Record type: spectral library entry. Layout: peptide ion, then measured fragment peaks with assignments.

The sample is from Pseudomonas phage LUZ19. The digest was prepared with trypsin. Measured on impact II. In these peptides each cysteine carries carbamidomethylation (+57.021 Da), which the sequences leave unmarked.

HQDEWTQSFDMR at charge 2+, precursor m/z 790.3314
(155.09) 13
(200.10) 6
(216.08) 6
(221.10) 6
(232.08) 7
(244.09) 8 int. QD
(246.12) 6
(246.18) 10
(249.09) 29 b(2)-NH3
(266.12) 37 b(2)
(274.13) 7
(283.14) 6
(289.13) 10 y(2)-NH3
(306.16) 100 y(2)
(312.05) 8
(313.19) 8
(315.13) 11
(330.06) 8
(331.19) 7
(346.11) 9
(363.14) 10 b(3)-H2O
(368.20) 7
(373.13) 7 int. QDE
(381.15) 15 b(3)
(383.17) 7 y(6)-H2O 2+
(386.17) 8
(389.14) 21
(397.17) 7
(402.16) 18
(421.18) 10 y(3)
(428.18) 7
(454.18) 9 b(7)-H2O 2+
(473.20) 7
(477.20) 13
(481.20) 8
(510.19) 22 b(4)
(514.20) 7
(521.15) 6
(545.28) 10
(568.26) 7 y(4)
(571.21) 9
(588.24) 13
(642.26) 6
(655.28) 15 y(5)
(659.27) 7
(660.30) 6
(662.78) 7
(668.28) 14 a(5)
(696.27) 10 b(5)
(765.82) 8
(772.81) 18
(781.32) 12 parent-H2O 2+
(783.34) 18 y(6)
(792.40) 6
(826.35) 7
(884.39) 23 y(7)
(989.42) 7
(1061.45) 6
(1070.47) 27 y(8)
(1199.51) 16 y(9)
(1274.50) 7 b(10)
(1314.54) 50 y(10)
(1424.55) 11
(1442.60) 28 y(11)
Reliability: 99%

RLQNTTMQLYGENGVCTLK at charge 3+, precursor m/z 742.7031
(152.05) 13
(216.08) 20
(232.08) 16
(260.10) 15 int. MQ
(260.15) 15
(272.17) 9
(322.15) 18
(330.06) 15
(339.69) 12
(348.69) 25 b(6)-H2O 2+
(357.70) 12 b(6) 2+
(373.17) 9
(414.21) 24 b(7)-H2O 2+
(429.20) 14
(431.73) 13
(458.16) 13
(472.20) 18
(478.73) 13 b(8)-NH3 2+
(487.25) 35 b(8) 2+
(512.29) 9 b(4)
(521.27) 27 y(4)
(543.79) 31 b(9) 2+
(553.28) 9
(553.34) 17
(554.27) 10
(557.30) 11
(567.27) 10
(570.77) 22 y(10) 2+
(585.29) 16
(611.28) 12
(613.34) 14 b(5)
(625.31) 11
(630.82) 34
(643.31) 10
(643.81) 11
(656.32) 14
(667.75) 9
(670.35) 10
(671.28) 17
(677.36) 26 y(6)
(695.88) 16
(696.38) 23 b(6)-H2O
(714.39) 52 b(6)
(732.36) 15
(732.87) 16
(735.85) 28
(744.35) 14
(745.37) 34
(782.33) 9
(791.40) 37 y(7)
(793.40) 10
(799.34) 16
(803.43) 14
(836.39) 15
(845.43) 45 b(7)
(876.45) 11
(900.38) 18
(920.45) 18 y(8)
(973.49) 81 b(8)
(977.47) 100 y(9)
(1058.57) 11 a(9)
(1086.57) 49 b(9)
(1140.53) 60 y(10)
(1253.63) 12 y(11)
Reliability: 99%